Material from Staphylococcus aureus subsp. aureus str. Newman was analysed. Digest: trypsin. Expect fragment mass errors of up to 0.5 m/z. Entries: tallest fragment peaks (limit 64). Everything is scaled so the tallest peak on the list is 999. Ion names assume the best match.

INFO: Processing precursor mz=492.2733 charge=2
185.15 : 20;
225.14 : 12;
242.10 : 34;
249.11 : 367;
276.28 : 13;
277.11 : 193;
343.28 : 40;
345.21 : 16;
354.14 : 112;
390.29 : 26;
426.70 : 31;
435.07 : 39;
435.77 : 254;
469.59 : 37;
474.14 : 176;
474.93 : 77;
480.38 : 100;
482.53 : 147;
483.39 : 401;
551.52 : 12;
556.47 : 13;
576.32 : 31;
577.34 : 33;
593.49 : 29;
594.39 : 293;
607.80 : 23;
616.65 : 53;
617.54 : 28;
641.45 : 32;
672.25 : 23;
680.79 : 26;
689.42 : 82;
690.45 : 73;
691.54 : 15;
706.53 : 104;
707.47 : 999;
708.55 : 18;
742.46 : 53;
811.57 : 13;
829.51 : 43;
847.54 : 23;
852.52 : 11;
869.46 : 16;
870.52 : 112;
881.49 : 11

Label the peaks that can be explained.
242.10: y2
249.11: a2
277.11: b2
343.28: y3
354.14: y6^2
390.29: b3
435.77: y7^2
480.38: y4
483.39: precursor-H2O^2
576.32: y5-H2O
577.34: y5-NH3
594.39: y5
641.45: b5
689.42: y6-H2O
707.47: y6
708.55: y6 M+1
742.46: b6
829.51: b7
852.52: y7-H2O
870.52: y7

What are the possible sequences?
LYINHTSK(+8.01)
How sure: very high